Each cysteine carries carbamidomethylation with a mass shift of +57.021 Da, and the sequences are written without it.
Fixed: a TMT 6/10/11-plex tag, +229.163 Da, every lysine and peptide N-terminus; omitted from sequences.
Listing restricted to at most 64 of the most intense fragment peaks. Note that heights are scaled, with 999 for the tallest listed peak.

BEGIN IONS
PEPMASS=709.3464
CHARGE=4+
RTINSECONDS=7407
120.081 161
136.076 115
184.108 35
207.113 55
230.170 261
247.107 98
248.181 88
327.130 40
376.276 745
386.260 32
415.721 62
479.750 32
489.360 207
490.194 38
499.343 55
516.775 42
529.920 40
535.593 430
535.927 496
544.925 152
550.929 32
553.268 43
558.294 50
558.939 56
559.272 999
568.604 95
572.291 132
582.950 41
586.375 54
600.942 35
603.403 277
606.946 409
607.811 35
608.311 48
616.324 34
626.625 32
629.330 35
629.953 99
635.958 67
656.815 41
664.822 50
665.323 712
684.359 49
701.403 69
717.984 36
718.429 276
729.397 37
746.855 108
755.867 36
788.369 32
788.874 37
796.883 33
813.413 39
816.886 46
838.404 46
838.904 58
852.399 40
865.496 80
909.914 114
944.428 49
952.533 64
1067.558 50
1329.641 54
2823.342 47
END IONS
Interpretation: ERWEQGQADYM(ox)GADSFDNIK, probability 90%
Molecular formula: C117[13C]8H186N30[15N]2O41S; Intensity explained: 45%; Backbone bonds with an ion: 13 of 19; Protein: Glycogenin-1 (GYG1, P46976); Location: 323-342; Neutral mass: 2833.356 Da
Peak annotations: [(120.08, "Imm-F"), (136.08, "Imm-Y"), (230.17, "intact tag"), (376.28, "y1"), (415.72, "b4^2"), (479.75, "b5^2"), (489.36, "y2"), (572.29, "b7^2"), (586.38, "y3-NH3"), (603.40, "y3"), (607.81, "b8^2"), (608.31, "b8^2 M+1"), (656.82, "b9-NH3^2"), (665.32, "b9^2"), (718.43, "y4"), (746.86, "b10^2"), (813.41, "b4-NH3"), (865.50, "y5"), (952.53, "y6"), (1067.56, "y7"), (1329.64, "b9")]

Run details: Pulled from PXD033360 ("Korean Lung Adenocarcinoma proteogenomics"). Sample from Homo sapiens. Sample conditions: material: lung tissue; clinical group: never-smoker lung adenocarcinoma without EGFR or ALK alteration; extract: tryptic peptides, high-pH reversed-phase fraction, global proteome; fraction: 23. Enzyme: trypsin. The measurements used Q Exactive as the mass spectrometer and HCD for fragmentation.